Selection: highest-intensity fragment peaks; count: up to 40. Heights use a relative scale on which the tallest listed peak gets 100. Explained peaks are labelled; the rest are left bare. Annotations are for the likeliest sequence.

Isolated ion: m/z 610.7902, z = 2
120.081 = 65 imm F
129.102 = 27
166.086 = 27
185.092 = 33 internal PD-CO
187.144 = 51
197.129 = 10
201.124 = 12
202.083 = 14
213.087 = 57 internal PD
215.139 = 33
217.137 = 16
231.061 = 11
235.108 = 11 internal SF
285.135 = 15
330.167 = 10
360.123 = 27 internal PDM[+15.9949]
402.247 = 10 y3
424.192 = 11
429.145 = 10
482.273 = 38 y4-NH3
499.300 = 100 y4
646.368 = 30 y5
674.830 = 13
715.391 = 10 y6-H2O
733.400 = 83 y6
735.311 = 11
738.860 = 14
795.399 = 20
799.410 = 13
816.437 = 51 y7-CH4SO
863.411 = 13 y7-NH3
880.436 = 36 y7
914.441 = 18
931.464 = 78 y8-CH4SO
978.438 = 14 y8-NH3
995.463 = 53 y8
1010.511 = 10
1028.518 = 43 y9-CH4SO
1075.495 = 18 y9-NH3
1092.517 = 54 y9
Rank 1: GAPDM[+15.9949]SFPRLN 99%
Elemental formula: C52H81N15O17S
Error: +0.2 ppm
Matched intensity: 70%
Bond coverage: 7 of 10
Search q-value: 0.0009
Order taken from the database: G1-A2, R9-N11

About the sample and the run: The sample material stems from Caenorhabditis elegans. Recorded for this sample: strain: syp-4::ha(ie29); gfp::cosa-1(meIs8); genotype: HA-tagged SYP-4, GFP-tagged COSA-1; material: meiotic nuclei from germline; time: young adult (48 hours after L1); medium: peptone-enriched nematode growth medium with E. coli OP50; treatment: bait: anti-HA antibody (SYP-4::HA); extract: anti-HA immunoprecipitation, in-gel digestion. Protease: chymotrypsin.